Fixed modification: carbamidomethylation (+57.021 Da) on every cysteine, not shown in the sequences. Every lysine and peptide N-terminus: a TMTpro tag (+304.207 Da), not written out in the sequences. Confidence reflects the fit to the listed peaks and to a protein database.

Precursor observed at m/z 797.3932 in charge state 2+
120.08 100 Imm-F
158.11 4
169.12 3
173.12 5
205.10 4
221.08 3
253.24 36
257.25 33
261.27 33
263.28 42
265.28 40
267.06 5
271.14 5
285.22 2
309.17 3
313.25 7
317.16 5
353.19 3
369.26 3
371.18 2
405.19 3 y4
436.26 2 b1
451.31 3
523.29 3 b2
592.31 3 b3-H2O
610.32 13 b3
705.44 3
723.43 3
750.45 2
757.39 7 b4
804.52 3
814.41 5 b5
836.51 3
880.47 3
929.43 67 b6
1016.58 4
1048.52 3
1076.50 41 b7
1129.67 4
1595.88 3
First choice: MSSFGDFIALSD
Confidence in the match: confident, 99%
Not ruled out: none
Mods: only the fixed ones
Elemental formula: C65[13C]7H109N13[15N]2O23S
Precursor mass error: +0.1 ppm
Backbone bonds with an ion: 8 of 11
Protein: Bifunctional purine biosynthesis protein ATIC (Atic, G3I1V4)
Protein positions: 312-323
Order not shown by the fragments: A9-D12

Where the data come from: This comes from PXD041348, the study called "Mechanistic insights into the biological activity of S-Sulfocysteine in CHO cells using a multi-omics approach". The material is from Cricetulus griseus. Experimental condition: run type: fraction series; strain: CHO-K1 GS; material: cells; extract: tryptic peptides, high pH reversed-phase fraction; fraction: fraction 3. The digestion used trypsin. Measurements were performed with timsTOF Pro as the instrument.